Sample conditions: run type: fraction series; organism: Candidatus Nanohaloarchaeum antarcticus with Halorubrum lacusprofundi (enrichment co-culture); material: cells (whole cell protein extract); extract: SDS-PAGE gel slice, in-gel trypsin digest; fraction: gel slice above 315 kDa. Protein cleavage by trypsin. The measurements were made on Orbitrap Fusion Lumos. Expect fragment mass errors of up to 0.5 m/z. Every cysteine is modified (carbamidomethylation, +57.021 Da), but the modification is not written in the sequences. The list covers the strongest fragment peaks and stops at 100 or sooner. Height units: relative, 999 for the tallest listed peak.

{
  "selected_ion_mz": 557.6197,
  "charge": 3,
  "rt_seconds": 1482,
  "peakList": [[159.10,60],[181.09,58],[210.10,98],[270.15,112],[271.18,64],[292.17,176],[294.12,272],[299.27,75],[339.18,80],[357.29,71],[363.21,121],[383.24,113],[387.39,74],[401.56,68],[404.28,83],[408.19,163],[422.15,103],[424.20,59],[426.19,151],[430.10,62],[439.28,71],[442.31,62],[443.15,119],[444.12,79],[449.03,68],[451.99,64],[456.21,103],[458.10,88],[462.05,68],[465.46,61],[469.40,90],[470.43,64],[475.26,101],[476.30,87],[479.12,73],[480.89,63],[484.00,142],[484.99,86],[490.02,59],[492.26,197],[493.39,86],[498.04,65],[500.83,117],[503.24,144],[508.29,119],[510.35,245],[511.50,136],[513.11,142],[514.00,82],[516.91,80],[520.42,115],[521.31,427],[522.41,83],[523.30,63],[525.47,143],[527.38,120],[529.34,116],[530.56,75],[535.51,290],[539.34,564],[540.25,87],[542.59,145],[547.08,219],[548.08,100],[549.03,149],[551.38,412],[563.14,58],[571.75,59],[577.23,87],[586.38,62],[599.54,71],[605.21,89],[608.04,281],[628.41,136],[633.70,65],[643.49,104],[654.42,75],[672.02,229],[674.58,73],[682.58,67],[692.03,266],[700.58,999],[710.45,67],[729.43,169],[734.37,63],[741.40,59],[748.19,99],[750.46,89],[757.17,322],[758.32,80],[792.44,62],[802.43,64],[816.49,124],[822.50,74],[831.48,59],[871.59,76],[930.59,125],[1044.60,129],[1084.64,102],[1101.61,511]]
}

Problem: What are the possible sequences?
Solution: SAIGGAIGNNSTGSHSLK, probable

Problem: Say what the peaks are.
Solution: 159.10 b2; 439.28 b6-H2O; 608.04 y12^2; 628.41 y6; 643.49 y13^2; 672.02 y14^2; 700.58 y15^2; 729.43 y7; 741.40 b9; 757.17 y16^2; 792.44 y17^2; 816.49 y8; 930.59 y9; 1044.60 y10; 1101.61 y11

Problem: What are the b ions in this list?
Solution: b2 and b9.

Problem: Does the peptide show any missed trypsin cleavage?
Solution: Zero missed sites.

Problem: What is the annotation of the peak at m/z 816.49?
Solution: mz=816.49; ion=y8; description=the last 8 residues (STGSHSLK), charge 1+

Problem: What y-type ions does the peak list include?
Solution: y6, y7, y8, y9, y10, y11, y12, y13, y14, y15, y16 and y17.